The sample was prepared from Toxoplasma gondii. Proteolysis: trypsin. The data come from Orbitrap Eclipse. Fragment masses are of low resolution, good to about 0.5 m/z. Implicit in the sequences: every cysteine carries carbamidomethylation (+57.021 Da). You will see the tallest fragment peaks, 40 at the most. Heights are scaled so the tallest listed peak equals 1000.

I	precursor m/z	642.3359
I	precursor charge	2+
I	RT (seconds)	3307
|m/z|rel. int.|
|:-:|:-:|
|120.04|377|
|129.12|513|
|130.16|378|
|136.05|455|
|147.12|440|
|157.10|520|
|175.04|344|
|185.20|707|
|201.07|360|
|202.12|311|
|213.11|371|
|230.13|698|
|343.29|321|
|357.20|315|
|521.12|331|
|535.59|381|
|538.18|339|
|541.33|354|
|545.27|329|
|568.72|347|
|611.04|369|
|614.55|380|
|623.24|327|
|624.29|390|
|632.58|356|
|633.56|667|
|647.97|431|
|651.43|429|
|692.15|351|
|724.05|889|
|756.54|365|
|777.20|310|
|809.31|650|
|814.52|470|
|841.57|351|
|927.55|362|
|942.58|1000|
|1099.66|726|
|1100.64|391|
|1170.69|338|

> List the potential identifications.
IAGDLYLNGYGK
Probability: 99%
Runners-up: none close

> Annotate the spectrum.
136.05 (imm. Y) | 147.12 (y1) | 157.10 (a2) | 185.20 (b2) | 357.20 (b4) | 633.56 (parent-H2O 2+) | 651.43 (y6) | 814.52 (y7) | 927.55 (y8) | 1099.66 (y10) | 1100.64 (y10 M+1) | 1170.69 (y11)

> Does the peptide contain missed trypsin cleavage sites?
Zero missed sites.